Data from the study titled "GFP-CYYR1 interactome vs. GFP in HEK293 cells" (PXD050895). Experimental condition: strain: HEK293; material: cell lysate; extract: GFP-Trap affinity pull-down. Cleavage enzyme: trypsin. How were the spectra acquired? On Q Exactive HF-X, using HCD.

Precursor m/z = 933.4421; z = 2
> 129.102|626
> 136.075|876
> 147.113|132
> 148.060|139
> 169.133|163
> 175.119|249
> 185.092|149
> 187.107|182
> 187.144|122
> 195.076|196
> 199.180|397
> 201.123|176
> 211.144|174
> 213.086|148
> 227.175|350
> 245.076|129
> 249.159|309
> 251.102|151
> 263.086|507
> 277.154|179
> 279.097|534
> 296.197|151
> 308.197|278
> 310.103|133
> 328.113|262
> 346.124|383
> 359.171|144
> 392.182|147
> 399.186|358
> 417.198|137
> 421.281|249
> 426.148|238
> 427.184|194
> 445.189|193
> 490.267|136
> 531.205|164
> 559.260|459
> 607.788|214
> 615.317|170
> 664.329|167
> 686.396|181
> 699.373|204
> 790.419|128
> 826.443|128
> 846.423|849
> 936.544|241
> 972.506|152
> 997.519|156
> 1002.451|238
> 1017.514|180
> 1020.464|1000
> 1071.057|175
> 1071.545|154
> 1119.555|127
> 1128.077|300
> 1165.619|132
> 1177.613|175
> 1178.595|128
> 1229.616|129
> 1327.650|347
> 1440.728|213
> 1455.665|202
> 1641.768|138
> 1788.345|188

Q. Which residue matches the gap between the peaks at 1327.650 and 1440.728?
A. The separation is 113.078, consistent with leucine or isoleucine (L/I) at residue mass 113.084.

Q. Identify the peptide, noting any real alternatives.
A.
* AASFLKDDGDPPLLYDE (prob. 99%)

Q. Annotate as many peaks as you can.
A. {"immonium Y": 136.075, "y1": 148.060, "y2-H2O": 245.076, "y2": 263.086, "internal-PPL": 308.197, "b4-H2O": 359.171, "internal-LYD": 392.182, "internal-PPLL": 421.281, "y3": 426.148, "b5": 490.267, "b11^2": 559.260, "b12^2": 607.788, "b13^2": 664.329, "internal-PPLLYD": 699.373, "y7": 846.423, "b10-H2O": 1002.451, "b10": 1020.464, "b13": 1327.650, "b14": 1440.728}

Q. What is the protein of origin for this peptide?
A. Serine/threonine-protein kinase RIO3 (RIOK3, O14730), residues 503 to 519.